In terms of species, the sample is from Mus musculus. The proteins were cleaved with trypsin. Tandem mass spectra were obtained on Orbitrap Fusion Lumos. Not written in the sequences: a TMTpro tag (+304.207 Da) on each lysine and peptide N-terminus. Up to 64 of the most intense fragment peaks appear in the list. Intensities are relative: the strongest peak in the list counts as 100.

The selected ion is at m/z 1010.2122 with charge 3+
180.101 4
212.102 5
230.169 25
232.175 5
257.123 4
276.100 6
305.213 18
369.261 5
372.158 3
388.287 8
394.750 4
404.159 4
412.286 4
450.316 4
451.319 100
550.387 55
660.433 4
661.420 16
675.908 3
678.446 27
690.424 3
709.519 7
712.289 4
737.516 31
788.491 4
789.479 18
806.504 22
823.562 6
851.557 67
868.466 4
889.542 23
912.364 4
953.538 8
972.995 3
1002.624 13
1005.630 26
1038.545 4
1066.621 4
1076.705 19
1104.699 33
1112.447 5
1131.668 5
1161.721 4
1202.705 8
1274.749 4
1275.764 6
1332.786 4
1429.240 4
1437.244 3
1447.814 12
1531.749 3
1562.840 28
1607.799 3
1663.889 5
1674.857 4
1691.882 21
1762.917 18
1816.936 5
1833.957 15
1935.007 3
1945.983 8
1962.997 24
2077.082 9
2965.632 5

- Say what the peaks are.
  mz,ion
451.319,y1
550.387,y2
678.446,y3
806.504,y4
953.538,y5
1066.621,y6
737.516,b1
369.261,b1(2+)
851.557,b2
1005.630,b4
1104.699,b5
1161.721,b6
1275.764,b7
1332.786,b8
1447.814,b9
1562.840,b10
1691.882,b11
1762.917,b12
1833.957,b13
1962.997,b14
1038.545,b15(2+)
660.433,y3-H2O
661.420,y3-NH3
788.491,y4-H2O
789.479,y4-NH3
889.542,y5-CH4SO
1002.624,y6-CH4SO
1131.668,y7-CH4SO
1202.705,y8-CH4SO
1674.857,b11-NH3
1816.936,b13-NH3
1945.983,b14-NH3
972.995,b14-H2O(2+)
709.519,a1
823.562,a2
1076.705,a5
1663.889,a11
1935.007,a14
212.102,int(NP)
257.123,int(QQ)
276.100,int(M(+15.99)Q)
404.159,int(M(+15.99)QQ)
305.213,intact tag

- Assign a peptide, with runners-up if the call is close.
  KNPGVGNGDDEAAELM(+15.99)QQVK, almost certain

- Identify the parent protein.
  Microtubule-associated protein RP/EB family member 1 (Mapre1, Q61166), residues 182 to 201.

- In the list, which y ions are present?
  y1, y2, y3, y4, y5 and y6.

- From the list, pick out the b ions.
  b1, b2, b4, b5, b6, b7, b8, b9, b10, b11, b12, b13, b14 and b15.

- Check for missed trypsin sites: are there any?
  Count: 1. Location: after K1.